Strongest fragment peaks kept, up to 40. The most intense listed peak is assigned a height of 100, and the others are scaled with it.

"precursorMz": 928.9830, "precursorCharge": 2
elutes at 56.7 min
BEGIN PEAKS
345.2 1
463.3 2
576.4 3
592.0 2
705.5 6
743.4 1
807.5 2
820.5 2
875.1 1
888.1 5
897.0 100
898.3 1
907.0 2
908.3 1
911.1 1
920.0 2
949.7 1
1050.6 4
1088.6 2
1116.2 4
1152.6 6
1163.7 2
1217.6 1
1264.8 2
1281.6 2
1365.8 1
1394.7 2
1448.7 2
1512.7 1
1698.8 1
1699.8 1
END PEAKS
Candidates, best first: {"(tmt)-DM(ox)TTITEDEISK(tmt)": "99%"}
Modifications: a TMT 6/10/11-plex tag on the N-terminus, oxidation on M2 and a TMT 6/10/11-plex tag on K12; Chemical formula: C72[13C]8H135N15[15N]2O30S; Theoretical neutral mass: 1855.9491 Da; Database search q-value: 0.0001; Source protein: Splicing factor Cactin (CACTIN, Q8WUQ7); Protein positions: 365-376; Stretches of unproven order: D1-T3, T4-I5, T6-E7, S11-K12
Fragment annotation: 463.3 -> y_2, 576.4 -> y_3, 705.5 -> y_4, 807.5 -> b_5, 820.5 -> y_5, 920.0 -> prec-H2O 2+, 1050.6 -> y_7, 1152.6 -> b_8, 1264.8 -> y_9, 1281.6 -> b_9, 1394.7 -> b_10

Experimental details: The sample comes from Homo sapiens. The sample: run type: fraction series; strain: Jurkat; material: cells; health: T-cell acute lymphoblastic leukemia cell line; time: 4 hours; tmt channels: vehicle (DMSO) x3, ALV1 1 µM, ALV2 1 µM; fraction: 8. Digestion of the proteins employed trypsin. Note that the data were acquired on Orbitrap Fusion Lumos with CID fragmentation. Fragment masses are of low resolution, good to about 0.5 m/z.